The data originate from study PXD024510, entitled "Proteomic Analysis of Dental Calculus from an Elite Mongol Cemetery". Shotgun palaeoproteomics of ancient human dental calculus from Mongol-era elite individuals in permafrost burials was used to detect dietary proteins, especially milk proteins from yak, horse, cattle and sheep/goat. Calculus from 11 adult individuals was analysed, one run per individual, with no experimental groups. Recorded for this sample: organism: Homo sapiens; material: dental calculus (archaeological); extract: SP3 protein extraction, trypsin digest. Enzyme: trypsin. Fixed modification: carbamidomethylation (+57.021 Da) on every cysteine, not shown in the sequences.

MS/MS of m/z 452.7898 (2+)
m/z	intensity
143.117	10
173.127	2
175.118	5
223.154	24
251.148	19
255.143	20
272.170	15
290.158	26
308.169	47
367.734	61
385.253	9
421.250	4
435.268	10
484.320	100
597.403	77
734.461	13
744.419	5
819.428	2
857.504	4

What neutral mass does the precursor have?
The value is 903.565 Da, the product of (m/z − 1.00728) and 2.

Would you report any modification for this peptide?
No modification to report.

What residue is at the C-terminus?
R, that is, arginine.

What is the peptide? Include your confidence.
1. GIHIVIPR, 0.99

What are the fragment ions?
484.320: y4
597.403: y5
367.734: y6^2+
308.169: b3
290.158: b3-H2O
223.154: internal IH-CO
255.143: y2-NH3
251.148: internal IH
272.170: y2
734.461: y6
143.117: a2
385.253: y3
175.118: y1
421.250: b4